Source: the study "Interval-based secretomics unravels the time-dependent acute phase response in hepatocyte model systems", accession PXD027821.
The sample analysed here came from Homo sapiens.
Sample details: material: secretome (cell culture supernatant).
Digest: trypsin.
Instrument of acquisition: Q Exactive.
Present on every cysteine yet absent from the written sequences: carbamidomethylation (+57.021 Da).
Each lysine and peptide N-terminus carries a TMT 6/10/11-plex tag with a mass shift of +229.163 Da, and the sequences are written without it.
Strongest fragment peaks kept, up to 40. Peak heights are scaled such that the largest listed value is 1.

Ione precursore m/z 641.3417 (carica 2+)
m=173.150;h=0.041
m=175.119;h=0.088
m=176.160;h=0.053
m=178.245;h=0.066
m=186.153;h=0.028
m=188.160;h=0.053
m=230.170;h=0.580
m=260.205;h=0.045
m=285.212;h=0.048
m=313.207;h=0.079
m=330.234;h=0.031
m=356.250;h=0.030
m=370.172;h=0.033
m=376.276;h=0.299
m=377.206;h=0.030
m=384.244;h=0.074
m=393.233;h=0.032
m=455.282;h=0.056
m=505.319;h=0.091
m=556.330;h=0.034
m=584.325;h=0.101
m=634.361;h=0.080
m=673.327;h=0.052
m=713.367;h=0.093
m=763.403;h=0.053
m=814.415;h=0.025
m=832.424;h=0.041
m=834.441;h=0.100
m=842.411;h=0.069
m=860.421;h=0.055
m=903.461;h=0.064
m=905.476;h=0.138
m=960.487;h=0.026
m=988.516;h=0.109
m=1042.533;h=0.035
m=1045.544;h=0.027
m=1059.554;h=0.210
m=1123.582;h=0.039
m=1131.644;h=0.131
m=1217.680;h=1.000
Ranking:
1. M[Oxidation]AAEEEK, very high
PTMs: oxidation on M1
Calculated monoisotopic mass: 1280.6688 Da
From protein: Adenylosuccinate lyase (ADSL, P30566)
Protein positions: 76-82
Protein's organism: Homo sapiens
Precursor neutral mass: 1280.669 Da
Order not shown by the fragments: none
Fragment annotation: 230.170 is tag ion, 376.276 is y1, 905.476 is y6, 584.325 is b4-CH4SO, 834.441 is y5, 713.367 is b5-CH4SO, 505.319 is y2, 634.361 is y3, 384.244 is b2-CH4SO, 842.411 is b6-CH4SO, 455.282 is b3-CH4SO, 763.403 is y4, 377.206 is b1